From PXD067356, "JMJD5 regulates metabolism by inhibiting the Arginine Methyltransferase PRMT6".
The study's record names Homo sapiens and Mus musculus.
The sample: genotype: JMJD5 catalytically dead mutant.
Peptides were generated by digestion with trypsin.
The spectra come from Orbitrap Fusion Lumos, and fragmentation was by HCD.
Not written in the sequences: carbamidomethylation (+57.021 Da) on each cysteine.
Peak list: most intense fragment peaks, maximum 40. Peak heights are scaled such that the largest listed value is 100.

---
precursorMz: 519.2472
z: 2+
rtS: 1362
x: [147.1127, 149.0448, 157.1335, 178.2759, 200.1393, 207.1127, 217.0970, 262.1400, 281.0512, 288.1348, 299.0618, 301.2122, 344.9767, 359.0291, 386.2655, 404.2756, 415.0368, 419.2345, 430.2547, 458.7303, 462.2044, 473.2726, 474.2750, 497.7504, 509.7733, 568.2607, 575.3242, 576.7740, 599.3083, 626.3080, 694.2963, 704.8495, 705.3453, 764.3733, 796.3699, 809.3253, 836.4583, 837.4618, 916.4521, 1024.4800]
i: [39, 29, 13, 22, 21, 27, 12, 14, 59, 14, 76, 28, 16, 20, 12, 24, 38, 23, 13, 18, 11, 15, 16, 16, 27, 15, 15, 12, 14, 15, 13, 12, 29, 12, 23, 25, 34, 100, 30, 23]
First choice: [Carbamyl]-VMMEGGRSK
Assignment confidence: speculative, 30%
Alternative assignments: none of these (fair, 70%)
Measured neutral mass: 1036.480 Da
Marked peaks: 147.1127 y(1), 764.3733 y(7)